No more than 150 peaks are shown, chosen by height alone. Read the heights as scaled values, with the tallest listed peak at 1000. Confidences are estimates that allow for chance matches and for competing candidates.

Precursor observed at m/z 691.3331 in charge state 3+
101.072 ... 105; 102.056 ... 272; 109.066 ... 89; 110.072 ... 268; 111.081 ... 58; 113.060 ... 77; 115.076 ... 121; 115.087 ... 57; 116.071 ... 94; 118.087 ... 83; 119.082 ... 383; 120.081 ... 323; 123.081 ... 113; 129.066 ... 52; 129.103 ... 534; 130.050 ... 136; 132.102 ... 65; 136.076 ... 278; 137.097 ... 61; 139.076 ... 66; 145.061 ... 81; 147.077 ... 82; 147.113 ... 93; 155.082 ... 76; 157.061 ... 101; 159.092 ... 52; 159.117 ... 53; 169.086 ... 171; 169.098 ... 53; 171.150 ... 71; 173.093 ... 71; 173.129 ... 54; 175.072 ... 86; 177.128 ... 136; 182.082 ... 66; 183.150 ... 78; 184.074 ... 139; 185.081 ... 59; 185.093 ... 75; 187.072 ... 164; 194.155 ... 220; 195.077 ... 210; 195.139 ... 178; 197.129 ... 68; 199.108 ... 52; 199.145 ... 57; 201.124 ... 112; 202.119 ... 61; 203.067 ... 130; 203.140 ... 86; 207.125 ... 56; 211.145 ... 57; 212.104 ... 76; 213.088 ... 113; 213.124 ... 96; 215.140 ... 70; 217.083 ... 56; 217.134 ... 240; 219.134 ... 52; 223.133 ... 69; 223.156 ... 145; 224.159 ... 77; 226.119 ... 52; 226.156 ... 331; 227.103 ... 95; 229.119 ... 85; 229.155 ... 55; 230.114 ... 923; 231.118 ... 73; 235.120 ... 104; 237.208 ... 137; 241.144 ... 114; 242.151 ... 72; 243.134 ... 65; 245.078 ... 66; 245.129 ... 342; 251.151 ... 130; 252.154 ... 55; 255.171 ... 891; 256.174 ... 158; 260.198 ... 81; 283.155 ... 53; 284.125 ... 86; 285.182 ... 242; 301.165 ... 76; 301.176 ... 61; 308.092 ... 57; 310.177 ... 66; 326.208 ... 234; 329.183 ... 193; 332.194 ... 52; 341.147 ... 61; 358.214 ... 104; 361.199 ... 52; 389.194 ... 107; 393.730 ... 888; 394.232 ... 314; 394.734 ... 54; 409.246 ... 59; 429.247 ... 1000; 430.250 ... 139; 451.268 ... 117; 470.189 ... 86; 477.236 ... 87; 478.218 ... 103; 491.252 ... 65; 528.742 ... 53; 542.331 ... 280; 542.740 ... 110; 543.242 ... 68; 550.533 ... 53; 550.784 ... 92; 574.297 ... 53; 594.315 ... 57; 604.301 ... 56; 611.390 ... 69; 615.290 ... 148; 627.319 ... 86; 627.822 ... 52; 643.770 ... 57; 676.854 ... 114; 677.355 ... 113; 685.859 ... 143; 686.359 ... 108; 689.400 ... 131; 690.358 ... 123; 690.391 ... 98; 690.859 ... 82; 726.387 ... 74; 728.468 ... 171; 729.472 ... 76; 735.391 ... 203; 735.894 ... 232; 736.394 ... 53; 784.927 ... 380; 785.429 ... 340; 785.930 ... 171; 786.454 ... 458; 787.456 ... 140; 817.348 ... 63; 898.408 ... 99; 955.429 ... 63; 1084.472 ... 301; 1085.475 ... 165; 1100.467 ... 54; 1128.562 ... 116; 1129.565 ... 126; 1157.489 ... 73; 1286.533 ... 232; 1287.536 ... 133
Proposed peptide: SDPGPHPEPGEGEPFIPKGQ - strong
PTMs: none
Molecular formula: C92H134N24O31
Precursor mass error: +6.2 ppm
Bond coverage: 10 of 19
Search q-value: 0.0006
From protein: Sodium/hydrogen exchanger 1 (Slc9a1, Q61165)
Location: 801-820
Residues the ladder does not order: S1-D2, P3-E8, P9-E11, K18-G19
Interpreted peaks: 101.072 is Imm-Q; 102.056 is Imm-E; 110.072 is Imm-H; 120.081 is Imm-F; 129.066 is y1-H2O; 130.050 is y1-NH3; 147.077 is y1; 175.072 is a2; 187.072 is y2-NH3; 203.067 is b2; 284.125 is internal-EPG; 332.194 is y3; 341.147 is internal-PGEG; 358.214 is internal-PFI; 389.194 is internal-PGPH; 393.730 is y7 2+; 394.232 is y7 2+ isotope; 394.734 is y7 2+ 2nd isotope; 429.247 is y4; 430.250 is y4 isotope; 470.189 is internal-PGEGE; 542.331 is y5; 615.290 is internal-PGPHPE; 643.770 is b13 2+; 689.400 is y6; 786.454 is y7; 787.456 is y7 isotope; 817.348 is b8; 1100.467 is b11; 1157.489 is b12; 1286.533 is b13; 1287.536 is b13 isotope

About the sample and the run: Sample from Mus musculus. Recorded for this sample: material: brain; strain: C57BL/KS; genotype: Lepr db/+; health: lean control; time: age 15 weeks. No protease digestion was performed before the peptides were measured. Fragment ions were generated by HCD.